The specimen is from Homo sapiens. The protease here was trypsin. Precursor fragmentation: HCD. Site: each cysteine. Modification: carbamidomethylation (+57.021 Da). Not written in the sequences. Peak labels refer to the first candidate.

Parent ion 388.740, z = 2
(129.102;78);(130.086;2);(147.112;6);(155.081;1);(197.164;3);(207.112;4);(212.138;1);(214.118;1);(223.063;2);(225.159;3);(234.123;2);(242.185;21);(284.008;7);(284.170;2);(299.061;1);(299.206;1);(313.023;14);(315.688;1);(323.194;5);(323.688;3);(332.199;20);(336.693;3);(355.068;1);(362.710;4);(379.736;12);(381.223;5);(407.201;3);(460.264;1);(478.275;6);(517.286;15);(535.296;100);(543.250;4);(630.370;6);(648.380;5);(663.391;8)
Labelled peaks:
129.102  y1-H2O
130.086  y1-NH3
147.112  y1
155.081  internal-GP
225.159  b2-NH3
242.185  b2
284.170  y2
299.206  b3
315.688  b6 2+
323.688  y6-NH3 2+
332.199  y6 2+
379.736  prec-H2O 2+
381.223  y3
460.264  y4-H2O
478.275  y4
535.296  y5
630.370  b6
663.391  y6
Match: LKGPPHK
Estimated probability: 99%
Modifications: none
Elemental formula: C36H61N11O8
Theoretical neutral mass: 775.4705 Da
Bonds covered: 6 of 6
Organism: Homo sapiens